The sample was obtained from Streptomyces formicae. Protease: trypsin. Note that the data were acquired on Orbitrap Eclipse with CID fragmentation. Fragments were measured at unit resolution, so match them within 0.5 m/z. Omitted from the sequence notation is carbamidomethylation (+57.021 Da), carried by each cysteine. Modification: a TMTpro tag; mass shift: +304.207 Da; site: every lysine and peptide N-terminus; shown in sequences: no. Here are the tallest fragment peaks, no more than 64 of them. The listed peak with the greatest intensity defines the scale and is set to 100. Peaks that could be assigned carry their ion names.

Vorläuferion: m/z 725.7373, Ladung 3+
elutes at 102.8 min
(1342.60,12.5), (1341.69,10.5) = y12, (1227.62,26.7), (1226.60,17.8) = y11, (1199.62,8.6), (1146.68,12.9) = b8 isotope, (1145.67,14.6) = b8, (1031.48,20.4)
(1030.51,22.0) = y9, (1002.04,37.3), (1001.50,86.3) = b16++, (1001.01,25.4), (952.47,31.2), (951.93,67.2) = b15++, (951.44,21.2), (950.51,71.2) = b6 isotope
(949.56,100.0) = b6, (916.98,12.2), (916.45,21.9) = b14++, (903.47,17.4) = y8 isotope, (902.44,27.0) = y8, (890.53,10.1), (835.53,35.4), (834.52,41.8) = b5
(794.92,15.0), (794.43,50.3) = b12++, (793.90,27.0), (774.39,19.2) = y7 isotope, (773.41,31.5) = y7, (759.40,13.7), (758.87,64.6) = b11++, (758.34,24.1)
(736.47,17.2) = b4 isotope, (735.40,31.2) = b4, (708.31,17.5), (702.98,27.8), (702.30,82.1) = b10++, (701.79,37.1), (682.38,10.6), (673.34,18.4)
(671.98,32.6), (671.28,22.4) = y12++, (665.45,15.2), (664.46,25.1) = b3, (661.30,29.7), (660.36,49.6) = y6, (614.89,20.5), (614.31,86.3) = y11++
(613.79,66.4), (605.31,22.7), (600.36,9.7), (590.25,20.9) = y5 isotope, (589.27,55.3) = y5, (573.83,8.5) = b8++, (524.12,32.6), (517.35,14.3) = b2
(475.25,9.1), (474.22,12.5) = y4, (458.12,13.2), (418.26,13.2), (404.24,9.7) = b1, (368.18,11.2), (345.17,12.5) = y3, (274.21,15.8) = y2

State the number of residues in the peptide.
Number of residues: 17.

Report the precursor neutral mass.
Neutral mass = 3 × (m/z − 1.00728) = 2174.190 Da.

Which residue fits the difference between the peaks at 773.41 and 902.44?
With a residue mass of 129.04, glutamate (E) matches the gap of 129.03.

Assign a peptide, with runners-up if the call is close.
VLFAVDPVQEIADEAVR
Estimated probability: 99%

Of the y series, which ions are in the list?
y2, y3, y4, y5, y6, y7, y8, y9, y11 and y12.

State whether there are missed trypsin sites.
It has none.